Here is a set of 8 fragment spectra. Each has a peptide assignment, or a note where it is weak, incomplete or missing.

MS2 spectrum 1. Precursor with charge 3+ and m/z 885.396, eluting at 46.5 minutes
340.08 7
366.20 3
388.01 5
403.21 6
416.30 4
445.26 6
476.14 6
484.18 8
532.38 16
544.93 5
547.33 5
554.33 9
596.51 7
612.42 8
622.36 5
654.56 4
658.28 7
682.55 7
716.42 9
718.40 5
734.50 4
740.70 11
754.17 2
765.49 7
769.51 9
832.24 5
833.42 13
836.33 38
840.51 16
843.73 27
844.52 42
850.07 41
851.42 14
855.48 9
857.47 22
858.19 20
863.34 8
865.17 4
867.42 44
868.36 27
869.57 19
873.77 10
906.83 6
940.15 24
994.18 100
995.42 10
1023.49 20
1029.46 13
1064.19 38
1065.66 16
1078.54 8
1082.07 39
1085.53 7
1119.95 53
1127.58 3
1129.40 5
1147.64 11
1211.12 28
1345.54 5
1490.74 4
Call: unassigned

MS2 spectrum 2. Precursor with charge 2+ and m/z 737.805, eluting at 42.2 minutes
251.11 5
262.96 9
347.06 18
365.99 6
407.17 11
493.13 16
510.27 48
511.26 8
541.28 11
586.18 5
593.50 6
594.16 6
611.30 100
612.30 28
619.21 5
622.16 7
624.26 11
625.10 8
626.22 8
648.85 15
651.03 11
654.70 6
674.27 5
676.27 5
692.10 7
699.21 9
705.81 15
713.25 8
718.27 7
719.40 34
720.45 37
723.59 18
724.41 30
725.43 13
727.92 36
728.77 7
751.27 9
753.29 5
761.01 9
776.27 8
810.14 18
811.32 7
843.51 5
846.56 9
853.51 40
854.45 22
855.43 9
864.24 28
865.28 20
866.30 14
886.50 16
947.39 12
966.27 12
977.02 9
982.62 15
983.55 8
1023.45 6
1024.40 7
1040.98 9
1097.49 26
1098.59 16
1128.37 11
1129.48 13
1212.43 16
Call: no peptide assigned

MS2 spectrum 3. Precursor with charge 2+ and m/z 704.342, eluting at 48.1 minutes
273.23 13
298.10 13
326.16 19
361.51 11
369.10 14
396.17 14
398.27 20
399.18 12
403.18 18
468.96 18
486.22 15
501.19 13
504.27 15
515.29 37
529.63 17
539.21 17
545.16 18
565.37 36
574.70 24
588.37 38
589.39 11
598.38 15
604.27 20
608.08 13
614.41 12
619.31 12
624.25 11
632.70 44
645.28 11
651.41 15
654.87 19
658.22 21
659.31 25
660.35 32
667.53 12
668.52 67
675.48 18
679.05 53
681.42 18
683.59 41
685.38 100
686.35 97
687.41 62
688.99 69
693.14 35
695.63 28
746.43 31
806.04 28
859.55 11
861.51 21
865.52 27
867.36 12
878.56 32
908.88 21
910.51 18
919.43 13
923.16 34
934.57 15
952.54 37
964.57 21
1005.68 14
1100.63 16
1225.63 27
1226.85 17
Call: no confident match

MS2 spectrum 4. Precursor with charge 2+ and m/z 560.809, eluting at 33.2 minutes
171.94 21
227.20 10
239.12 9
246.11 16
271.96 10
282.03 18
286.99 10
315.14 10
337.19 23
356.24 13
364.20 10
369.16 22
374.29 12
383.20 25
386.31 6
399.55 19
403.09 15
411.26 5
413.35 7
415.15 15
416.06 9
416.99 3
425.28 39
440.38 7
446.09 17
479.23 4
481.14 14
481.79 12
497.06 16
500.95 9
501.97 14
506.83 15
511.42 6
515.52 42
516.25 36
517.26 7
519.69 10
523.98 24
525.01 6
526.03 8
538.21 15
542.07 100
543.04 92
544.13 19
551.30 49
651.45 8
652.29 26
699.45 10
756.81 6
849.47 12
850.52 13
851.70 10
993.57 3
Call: unknown

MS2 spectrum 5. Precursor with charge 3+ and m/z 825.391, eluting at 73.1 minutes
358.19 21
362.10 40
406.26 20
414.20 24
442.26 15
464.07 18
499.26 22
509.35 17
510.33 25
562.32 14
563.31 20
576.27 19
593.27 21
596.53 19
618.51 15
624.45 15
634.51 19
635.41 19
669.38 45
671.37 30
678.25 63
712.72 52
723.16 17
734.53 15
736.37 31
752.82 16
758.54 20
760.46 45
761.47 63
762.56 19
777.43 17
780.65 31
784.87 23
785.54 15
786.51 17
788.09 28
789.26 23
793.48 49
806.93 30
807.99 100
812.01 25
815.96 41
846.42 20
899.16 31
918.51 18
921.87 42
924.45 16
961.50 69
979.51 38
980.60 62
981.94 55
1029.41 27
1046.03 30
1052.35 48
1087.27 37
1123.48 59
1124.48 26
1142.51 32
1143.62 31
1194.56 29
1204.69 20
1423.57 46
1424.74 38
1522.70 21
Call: not identified

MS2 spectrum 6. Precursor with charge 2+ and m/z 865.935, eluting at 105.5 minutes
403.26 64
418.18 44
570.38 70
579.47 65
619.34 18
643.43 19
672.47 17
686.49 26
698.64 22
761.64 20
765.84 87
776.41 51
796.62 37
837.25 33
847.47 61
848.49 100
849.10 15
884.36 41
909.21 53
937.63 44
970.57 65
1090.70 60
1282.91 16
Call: no reliable match

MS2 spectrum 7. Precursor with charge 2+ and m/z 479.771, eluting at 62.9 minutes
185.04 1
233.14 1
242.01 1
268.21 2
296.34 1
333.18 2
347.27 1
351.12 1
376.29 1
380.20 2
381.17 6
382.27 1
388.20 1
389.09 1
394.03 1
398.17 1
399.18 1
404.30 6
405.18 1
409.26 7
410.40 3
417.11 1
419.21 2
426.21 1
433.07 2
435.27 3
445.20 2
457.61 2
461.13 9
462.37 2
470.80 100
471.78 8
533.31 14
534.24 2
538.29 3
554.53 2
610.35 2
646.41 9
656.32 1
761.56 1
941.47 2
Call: QALLEAWK (confidence 0.90)
Theoretical neutral mass: 957.5284 Da
Assignments: 380.20 [y6 2+], 404.30 [y3], 405.18 [y3 M+1], 409.26 [b4-NH3], 470.80 [parent-H2O 2+], 533.31 [y4], 534.24 [y4 M+1], 538.29 [b5-NH3], 646.41 [y5]

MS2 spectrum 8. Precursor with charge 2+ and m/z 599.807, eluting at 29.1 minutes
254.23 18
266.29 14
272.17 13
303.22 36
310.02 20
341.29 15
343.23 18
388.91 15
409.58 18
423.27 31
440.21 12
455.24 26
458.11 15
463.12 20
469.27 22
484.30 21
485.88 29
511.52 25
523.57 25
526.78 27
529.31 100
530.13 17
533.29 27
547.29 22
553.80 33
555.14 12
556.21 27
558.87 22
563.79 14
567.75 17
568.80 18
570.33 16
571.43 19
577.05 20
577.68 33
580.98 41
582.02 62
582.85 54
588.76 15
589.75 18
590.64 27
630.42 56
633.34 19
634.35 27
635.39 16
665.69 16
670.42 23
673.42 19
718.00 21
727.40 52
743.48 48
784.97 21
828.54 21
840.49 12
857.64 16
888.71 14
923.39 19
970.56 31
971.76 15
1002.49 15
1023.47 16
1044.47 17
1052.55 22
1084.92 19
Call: no peptide assigned

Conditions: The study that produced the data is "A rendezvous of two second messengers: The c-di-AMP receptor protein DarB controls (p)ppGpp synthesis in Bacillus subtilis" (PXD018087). Biological source: Bacillus subtilis subsp. subtilis str. 168. Recorded for this sample: strain: 168; material: affinity pull-down eluate; extract: SDS-PAGE gel band, in-gel trypsin digest. The proteins were cleaved with trypsin. Fragmentation technique: CID. Fragment m/z values are accurate only to about 0.5.